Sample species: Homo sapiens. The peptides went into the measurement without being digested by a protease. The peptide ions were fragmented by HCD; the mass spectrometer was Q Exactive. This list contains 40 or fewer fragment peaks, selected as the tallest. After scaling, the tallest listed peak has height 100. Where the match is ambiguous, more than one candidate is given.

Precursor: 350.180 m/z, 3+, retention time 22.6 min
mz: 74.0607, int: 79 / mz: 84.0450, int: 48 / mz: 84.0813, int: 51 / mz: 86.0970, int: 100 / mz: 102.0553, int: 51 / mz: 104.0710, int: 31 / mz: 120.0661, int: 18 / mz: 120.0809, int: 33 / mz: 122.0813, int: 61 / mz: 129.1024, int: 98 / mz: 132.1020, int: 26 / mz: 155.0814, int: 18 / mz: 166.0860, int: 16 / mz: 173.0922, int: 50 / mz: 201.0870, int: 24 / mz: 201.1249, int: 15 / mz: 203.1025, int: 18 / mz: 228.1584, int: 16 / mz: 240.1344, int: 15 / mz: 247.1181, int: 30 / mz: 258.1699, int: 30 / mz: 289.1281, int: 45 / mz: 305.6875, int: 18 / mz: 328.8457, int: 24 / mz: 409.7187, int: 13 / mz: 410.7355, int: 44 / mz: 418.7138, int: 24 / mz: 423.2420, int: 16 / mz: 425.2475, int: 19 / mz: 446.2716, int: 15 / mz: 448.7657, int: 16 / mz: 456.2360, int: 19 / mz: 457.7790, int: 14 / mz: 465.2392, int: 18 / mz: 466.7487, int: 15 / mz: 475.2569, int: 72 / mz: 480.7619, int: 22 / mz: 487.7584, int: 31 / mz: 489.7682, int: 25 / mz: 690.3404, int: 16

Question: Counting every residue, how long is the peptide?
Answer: 9 residues long.

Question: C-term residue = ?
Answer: L/I = leucine or isoleucine.

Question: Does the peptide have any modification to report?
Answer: No.

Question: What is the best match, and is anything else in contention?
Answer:
1. TEKEDSARL (prob. 99%)

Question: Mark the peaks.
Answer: y1 132.1020, y4 446.2716, y6 690.3404, y7^2 409.7187, y8-H2O^2 465.2392, a1 74.0607, a2 203.1025, imm E-H2O 84.0450, imm K-NH3 84.0813, imm L/I 86.0970, imm E 102.0553

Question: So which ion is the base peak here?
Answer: Assignment for m/z 86.0970: imm L/I, i.e. the immonium ion of leucine or isoleucine.

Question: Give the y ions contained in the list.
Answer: y1, y4, y6 and y7.